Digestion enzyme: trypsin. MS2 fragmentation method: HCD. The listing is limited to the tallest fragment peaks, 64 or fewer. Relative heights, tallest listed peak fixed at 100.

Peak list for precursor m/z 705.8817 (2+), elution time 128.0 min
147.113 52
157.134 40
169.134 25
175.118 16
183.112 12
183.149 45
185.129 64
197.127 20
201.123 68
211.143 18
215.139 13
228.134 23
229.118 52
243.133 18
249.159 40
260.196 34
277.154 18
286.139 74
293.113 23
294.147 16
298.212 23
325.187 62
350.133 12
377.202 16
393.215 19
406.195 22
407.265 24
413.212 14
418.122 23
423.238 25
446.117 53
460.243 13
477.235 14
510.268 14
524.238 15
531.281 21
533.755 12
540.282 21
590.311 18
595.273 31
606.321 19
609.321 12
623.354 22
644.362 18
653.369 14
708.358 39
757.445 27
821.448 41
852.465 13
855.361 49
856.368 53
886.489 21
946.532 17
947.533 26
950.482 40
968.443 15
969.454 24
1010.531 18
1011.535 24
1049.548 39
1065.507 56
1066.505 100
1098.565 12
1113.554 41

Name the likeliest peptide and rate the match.
LAIYELLAM[Oxidation]TEK
Est. probability: 99%

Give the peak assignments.
147.113 y_1, 157.134 a_2, 185.129 b_2, 298.212 b_3, 377.202 y_3, 406.195 internal-IYE, 460.243 y_4-CH4SO, 477.235 internal-AIYE, 524.238 y_4, 590.311 b_5, 595.273 y_5, 644.362 y_6-CH4SO, 708.358 y_6, 757.445 y_7-CH4SO, 821.448 y_7, 886.489 y_8-CH4SO, 950.482 y_8, 1049.548 y_9-CH4SO, 1113.554 y_9

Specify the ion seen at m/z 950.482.
The identity of the m/z 950.482 peak is y_8: the last 8 residues (ELLAMTEK), charge 1+.

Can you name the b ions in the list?
b2, b3 and b5.